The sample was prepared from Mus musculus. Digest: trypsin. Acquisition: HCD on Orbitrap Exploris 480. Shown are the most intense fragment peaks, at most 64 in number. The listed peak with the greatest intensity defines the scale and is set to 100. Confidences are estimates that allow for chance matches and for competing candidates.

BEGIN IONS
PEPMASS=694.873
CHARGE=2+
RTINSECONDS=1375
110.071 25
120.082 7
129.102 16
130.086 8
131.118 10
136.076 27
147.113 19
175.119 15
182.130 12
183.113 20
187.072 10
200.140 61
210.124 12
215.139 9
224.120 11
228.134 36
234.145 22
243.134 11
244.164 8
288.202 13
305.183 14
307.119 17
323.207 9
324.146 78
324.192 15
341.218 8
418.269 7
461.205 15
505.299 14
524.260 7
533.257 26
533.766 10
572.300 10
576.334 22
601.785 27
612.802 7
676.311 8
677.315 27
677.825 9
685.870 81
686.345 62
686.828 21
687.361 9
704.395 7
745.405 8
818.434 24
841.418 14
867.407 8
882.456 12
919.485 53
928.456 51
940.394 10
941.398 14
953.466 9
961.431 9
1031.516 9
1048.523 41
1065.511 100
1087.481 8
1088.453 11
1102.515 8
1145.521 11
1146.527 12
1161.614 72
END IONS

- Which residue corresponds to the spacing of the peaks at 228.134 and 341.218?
  Subtraction gives 113.084, which matches the residue mass of leucine or isoleucine (L/I) (113.084).

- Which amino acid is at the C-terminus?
  Lysine (K)

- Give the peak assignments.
  129.102 y1-H2O, 130.086 y1-NH3, 147.113 y1, 200.140 a2, 210.124 b2-H2O, 215.139 LE-CO internal, 228.134 b2, 234.145 y2, 243.134 LE internal, 305.183 y3, 323.207 b3-H2O, 324.192 b3-NH3, 341.218 b3, 418.269 y4, 505.299 y5, 572.300 y11-H2O^2, 576.334 y6, 685.870 p-H2O^2, 687.361 y7-NH3, 704.395 y7, 818.434 y8, 919.485 y9, 953.466 b9-H2O, 1048.523 y10, 1161.614 y11

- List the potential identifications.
  #1 QVLETNQASLASK (99%)

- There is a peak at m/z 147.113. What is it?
  The peak at m/z 147.113 comes from y1, that is, the last residue (K), charge 1+.

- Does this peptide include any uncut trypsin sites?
  None.

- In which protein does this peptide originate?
  Zinc finger E-box-binding homeobox 1 (Zeb1, Q64318), residues 407 to 419.